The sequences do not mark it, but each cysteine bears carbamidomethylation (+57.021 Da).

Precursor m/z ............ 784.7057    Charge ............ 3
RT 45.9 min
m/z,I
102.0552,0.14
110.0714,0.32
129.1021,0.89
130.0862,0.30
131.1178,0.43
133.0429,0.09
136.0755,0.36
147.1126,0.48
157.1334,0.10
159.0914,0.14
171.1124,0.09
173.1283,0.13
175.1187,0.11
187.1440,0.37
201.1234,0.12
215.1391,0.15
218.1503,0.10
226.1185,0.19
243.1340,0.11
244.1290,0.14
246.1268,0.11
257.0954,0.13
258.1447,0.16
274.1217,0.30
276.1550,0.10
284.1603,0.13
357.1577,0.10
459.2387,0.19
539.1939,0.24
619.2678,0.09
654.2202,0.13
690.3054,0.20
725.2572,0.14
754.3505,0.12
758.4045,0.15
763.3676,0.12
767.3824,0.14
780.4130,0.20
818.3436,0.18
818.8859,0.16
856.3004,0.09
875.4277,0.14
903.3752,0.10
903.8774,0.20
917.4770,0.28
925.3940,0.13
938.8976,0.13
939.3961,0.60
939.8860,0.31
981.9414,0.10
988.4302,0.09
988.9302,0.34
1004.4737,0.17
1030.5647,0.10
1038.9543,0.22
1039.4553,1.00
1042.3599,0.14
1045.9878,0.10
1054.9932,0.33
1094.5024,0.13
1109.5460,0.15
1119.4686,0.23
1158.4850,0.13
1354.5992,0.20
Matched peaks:
m/z 147.1126: y1+ +K
m/z 818.8859: y13++
m/z 875.4277: y14++ +L
m/z 1004.4737: y16++ +EE
m/z 1054.9932: y17++ +T
m/z 244.1290: b2+ +DK
m/z 129.1021: y1-H2O+
m/z 130.0862: y1-NH3+
m/z 1045.9878: y17-H2O++
m/z 226.1185: b2-H2O+
m/z 1094.5024: b18-H2O++
m/z 102.0552: Imm-E
Sequences that fit:
1. DKTEELMELTDEQRNELMK (0.90)
Formula: C96H162N26O38S2 | Calculated mass: 2351.0985 Da | Mass error: -1.4 ppm | Cleavages seen: 5 of 18 | Precursor neutral mass: 2351.095 Da | Order taken from the database: D1-K2, M7-M18
Another precursor seems to contribute: VAM(ox)SHFEPNEYIHYDLLEK [z=3] - b2+ 171.1124, y2+ 276.1550, y6+ 780.4130, b7+ 818.3436, y7+ 917.4770, b10+ 1158.4850

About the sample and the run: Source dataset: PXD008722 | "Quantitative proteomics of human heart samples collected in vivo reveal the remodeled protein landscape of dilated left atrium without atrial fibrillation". Sample: Homo sapiens. Sample details: material: right atrium biopsy; clinical group: mitral valve regurgitation; fraction: 10. Enzyme used for proteolysis: trypsin. How were the spectra acquired? On Q Exactive, using HCD.